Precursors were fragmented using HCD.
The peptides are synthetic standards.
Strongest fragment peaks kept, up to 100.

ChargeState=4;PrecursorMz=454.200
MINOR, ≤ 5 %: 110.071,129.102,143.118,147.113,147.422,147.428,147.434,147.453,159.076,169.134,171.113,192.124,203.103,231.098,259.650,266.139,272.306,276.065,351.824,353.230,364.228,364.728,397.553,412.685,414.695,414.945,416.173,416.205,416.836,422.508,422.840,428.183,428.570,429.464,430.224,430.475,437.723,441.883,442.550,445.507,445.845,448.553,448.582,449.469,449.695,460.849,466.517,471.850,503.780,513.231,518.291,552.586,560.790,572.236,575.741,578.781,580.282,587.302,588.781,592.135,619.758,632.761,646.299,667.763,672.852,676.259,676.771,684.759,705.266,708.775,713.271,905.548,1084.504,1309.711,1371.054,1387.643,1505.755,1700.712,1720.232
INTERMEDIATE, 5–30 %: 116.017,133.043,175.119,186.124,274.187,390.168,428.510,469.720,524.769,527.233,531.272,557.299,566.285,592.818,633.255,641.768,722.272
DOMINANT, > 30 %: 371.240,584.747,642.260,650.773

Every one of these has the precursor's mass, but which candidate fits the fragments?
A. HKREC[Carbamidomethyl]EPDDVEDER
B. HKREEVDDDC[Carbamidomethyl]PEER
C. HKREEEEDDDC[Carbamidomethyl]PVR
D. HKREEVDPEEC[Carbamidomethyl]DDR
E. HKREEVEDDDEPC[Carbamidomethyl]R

Answer: C (HKREEEEDDDC[Carbamidomethyl]PVR).

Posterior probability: 0.99
What each peak is:
- 110.07: imm H
- 133.04: imm C(cam)
- 175.12: y1
- 186.12: y3^2+
- 266.14: y4^2+
- 274.19: y2
- 276.07: internal-DC[Carbamidomethyl]
- 351.82: b8^3+
- 353.23: y3-H2O
- 371.24: y3
- 390.17: b9^3+
- 428.51: b10^3+
- 449.70: precursor-H2O^4+
- 469.72: b7^2+
- 527.23: b8^2+
- 531.27: y4
- 575.74: b9-H2O^2+
- 584.75: b9^2+
- 633.26: b10-H2O^2+
- 642.26: b10^2+
- 646.30: y5
- 713.27: b11-H2O^2+
- 722.27: b11^2+